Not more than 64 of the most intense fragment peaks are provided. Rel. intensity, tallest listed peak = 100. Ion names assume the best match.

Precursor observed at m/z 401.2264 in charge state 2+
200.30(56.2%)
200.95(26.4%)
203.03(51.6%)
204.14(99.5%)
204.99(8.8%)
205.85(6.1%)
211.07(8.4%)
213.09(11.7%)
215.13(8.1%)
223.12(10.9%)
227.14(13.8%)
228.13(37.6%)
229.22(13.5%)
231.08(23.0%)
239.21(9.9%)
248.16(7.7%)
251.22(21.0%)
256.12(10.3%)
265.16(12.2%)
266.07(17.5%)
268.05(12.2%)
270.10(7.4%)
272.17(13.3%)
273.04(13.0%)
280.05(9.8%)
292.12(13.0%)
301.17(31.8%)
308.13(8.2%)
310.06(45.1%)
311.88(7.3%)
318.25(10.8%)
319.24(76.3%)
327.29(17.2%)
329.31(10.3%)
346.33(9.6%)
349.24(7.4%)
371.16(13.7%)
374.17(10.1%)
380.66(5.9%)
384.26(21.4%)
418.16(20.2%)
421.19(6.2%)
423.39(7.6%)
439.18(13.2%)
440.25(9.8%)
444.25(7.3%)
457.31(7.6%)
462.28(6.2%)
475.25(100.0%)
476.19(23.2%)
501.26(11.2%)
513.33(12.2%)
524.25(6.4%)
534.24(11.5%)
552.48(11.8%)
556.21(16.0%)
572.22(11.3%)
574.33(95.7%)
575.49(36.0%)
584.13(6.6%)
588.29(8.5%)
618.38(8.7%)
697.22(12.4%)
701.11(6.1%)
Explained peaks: 204.14 is y2, 319.24 is y3, 418.16 is y4, 475.25 is y5, 574.33 is y6, 228.13 is b2, 327.29 is b3, 384.26 is b4, 301.17 is y3-H2O, 457.31 is y5-H2O, 211.07 is b2-NH3, 200.30 is a2, 476.19 is y5 isotope, 575.49 is y6 isotope
Proposed peptide: NLVGVDGK 99%
Modifications: none
Molecular formula: C34H60N10O12
Calculated mass: 800.4392 Da
Share of listed intensity explained: 50%
Cleavages seen: 5 of 7
Residues the ladder does not order: N1-L2, G7-K8

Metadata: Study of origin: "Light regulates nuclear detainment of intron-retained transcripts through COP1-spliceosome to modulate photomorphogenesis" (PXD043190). The sample was prepared from Arabidopsis thaliana. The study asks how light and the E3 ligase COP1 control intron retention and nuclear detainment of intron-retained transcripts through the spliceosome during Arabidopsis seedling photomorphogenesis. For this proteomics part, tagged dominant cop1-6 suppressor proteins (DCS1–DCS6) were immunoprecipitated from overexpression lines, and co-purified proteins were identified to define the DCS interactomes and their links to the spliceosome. Sample conditions: genotype: DCS5 overexpression (YFP tag); treatment: immunoprecipitation bait DCS5 (YFP tag). Protease used: trypsin. Run on Orbitrap Fusion, fragmented with HCD. The fragment scans are low resolution (about ±0.5 m/z).